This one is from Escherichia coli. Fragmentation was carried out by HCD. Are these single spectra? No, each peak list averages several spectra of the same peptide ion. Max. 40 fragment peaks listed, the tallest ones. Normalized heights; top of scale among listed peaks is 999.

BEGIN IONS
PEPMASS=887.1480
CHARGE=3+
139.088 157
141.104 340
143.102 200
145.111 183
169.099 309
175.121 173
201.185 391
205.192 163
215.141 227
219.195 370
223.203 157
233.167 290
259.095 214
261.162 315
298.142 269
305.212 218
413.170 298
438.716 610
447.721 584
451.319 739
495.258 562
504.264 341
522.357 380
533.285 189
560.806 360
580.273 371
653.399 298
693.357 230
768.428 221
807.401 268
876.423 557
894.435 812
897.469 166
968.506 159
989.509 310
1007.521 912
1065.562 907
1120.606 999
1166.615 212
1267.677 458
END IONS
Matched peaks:
451.32 y1 +K[+304.2054]
522.36 y2 +A
653.40 y3 +M
768.43 y4 +D
897.47 y5 +E
968.51 y6 +A
1065.56 y7 +P
533.29 y7 2+
1166.62 y8 +T
580.27 b2 +[+304.2054]-C[+57.0215]D
693.36 b3 +L
807.40 b4 +N
894.44 b5 +S
1007.52 b6 +I
1120.61 b7 +L
1267.68 b8 +F
876.42 b5-H2O
989.51 b6-H2O
141.10 internal PA-CO
169.10 internal PA
215.14 internal LT
233.17 internal LF-CO
261.16 internal LF
298.14 internal PAE
413.17 internal PAED
305.21 intact tag
Potential peptides:
- [+304.2054]-C[+57.0215]DLNSILFLLTPAEDMAK[+304.2054], 0.99
Modifications: an iTRAQ 8-plex tag on the N-terminus, carbamidomethylation on C1 and an iTRAQ 8-plex tag on K18
Molecular formula: C104[13C]14H195N27[15N]2O35S2
Explained intensity: 70%
Residues the ladder does not order: C1-D2